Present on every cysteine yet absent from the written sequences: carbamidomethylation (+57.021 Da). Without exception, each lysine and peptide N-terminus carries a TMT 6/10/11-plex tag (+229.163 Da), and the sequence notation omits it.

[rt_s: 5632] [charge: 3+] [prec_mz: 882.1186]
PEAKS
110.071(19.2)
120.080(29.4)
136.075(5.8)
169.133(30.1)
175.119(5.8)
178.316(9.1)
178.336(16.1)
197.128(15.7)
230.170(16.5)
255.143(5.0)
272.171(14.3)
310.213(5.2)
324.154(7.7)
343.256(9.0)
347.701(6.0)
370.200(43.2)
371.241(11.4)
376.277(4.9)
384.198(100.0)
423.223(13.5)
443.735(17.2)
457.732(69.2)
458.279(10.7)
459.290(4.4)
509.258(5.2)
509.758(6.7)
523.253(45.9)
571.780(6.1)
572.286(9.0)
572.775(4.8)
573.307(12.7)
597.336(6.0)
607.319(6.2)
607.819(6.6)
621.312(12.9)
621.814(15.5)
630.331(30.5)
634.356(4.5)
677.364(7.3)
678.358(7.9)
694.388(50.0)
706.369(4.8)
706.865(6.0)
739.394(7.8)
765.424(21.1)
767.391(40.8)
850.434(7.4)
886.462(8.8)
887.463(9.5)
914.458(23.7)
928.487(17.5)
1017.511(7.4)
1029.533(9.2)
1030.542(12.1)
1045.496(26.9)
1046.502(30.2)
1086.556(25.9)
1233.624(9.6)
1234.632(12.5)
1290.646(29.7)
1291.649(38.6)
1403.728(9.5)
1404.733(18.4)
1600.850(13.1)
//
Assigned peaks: y1 (175.119), y2 (272.171), y3 (371.241), y5 (597.336), y6 (694.388), y6++ (347.701), y7 (765.424), y8 (928.487), y9 (1029.533), y10 (1086.556), y11 (1233.624), y12 (1290.646), y13 (1403.728), b1 (343.256), b2 (458.279), b3 (573.307), b4 (630.331), b5 (767.391), b5++ (384.198), b6 (914.458), b6++ (457.732), b7 (1045.496), b7++ (523.253), b8++ (571.780), b9++ (621.312), b11++ (706.369), y2-NH3 (255.143), y6-NH3 (677.364), a5 (739.394), a6 (886.462), int PV-CO (169.133), int PV (197.128), int PVL (310.213), int PPE (324.154), int PPEV (423.223), H immonium (110.071), F immonium (120.080), Y immonium (136.075), intact tag (230.170), b9++ 13C (621.814), b11++ 13C (706.865), a6 13C (887.463), b7 13C (1046.502), y11 13C (1234.632), y12 13C (1291.649)
Putative peptide: LN[Deamidated]DGHFMPVLGFGTYAPPEVPR
ID confidence: high, 99%
Modifications: deamidation on N2; Formula: C120[13C]4H183N28[15N]O33S; Calculated mass: 2643.3358 Da; Intensity explained: 81%; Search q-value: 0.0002; Residues whose order the peaks leave open: P18-E19

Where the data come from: Species: Homo sapiens. Sample conditions: material: cultured cells. Digestion of the proteins employed trypsin. Fragmentation by HCD; spectra measured on Orbitrap Fusion Lumos.